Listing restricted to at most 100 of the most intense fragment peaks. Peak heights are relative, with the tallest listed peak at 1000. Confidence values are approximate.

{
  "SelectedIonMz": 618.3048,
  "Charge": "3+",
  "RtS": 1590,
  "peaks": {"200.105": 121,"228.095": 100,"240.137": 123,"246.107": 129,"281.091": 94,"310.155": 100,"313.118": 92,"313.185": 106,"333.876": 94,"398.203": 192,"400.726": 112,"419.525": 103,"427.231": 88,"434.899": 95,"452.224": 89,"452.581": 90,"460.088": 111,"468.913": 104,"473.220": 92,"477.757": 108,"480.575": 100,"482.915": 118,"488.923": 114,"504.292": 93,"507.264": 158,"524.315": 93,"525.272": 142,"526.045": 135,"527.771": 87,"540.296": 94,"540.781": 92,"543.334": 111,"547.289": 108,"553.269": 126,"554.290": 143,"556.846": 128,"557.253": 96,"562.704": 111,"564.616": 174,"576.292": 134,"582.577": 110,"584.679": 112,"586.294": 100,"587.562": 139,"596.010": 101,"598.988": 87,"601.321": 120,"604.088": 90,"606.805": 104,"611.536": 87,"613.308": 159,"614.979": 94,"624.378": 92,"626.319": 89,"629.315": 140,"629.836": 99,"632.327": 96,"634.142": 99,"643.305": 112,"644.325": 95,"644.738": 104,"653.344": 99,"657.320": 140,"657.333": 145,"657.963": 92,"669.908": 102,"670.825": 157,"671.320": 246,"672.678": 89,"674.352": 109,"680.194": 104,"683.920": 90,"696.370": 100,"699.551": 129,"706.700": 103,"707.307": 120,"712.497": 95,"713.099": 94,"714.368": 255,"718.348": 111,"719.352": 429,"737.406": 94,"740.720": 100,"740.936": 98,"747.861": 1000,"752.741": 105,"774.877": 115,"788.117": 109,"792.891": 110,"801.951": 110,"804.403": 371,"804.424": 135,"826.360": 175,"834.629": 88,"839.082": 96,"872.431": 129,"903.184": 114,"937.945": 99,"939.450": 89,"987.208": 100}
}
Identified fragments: 228.095 -> b3-H2O, 246.107 -> b3, 398.203 -> b5-H2O, 670.825 -> y12 2+, 719.352 -> y13 2+, 747.861 -> y14 2+, 804.403 -> y15 2+, 826.360 -> y6, 939.450 -> y7
Candidate sequences:
1. SGTLGPGATATLGRMHYY (highly likely)
Modified residues: none | Elemental formula: C81H125N23O25S | Calculated monoisotopic mass: 1851.8938 Da | Intensity explained: 21% | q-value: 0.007 | Taxon: Mus musculus

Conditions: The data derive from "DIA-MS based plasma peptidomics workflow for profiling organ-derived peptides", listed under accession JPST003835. Derived from Mus musculus. The sample: material: cerebellum; extract: endogenous peptide extract. The spectra come from peptides that were not subjected to protease digestion. Acquired on timsTOF HT.